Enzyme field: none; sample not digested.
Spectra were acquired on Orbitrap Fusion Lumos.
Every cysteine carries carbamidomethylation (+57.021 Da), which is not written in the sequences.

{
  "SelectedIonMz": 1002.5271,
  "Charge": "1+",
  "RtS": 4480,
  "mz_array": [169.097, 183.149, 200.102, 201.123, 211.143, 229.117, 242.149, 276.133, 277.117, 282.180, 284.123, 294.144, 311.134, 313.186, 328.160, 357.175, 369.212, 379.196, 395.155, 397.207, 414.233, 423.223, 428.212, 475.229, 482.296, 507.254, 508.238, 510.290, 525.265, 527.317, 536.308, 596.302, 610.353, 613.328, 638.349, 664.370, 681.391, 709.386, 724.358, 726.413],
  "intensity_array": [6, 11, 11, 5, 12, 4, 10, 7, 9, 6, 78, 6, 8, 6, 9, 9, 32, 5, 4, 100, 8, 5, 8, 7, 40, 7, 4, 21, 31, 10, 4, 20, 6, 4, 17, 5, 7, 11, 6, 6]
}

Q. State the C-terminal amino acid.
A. Phenylalanine (F)

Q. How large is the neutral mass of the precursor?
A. The expression (m/z − 1.00728) × 1 evaluates to 1001.520 Da.

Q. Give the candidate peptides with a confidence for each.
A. LPADIQAQF
Conf.: confident

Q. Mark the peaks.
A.
a2 183.149
b2 211.143
y2-18 276.133
b3 282.180
int PAD 284.123
y2 294.144
int IQA 313.186
int QAQ 328.160
int DIQ 357.175
a4 369.212
b4-18 379.196
b4 397.207
int ADIQ 428.212
y4-18 475.229
a5 482.296
b5 510.290
int PADIQ 525.265
int PADIQA 596.302
a6 610.353
b6 638.349
a7 681.391
b7 709.386

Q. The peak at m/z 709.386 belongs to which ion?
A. m/z 709.386 represents b7, namely the first 7 residues (LPADIQA), charge 1+.

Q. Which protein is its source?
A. Sorting nexin-8 (SNX8, Q9Y5X2, Homo sapiens), residues 210 to 218.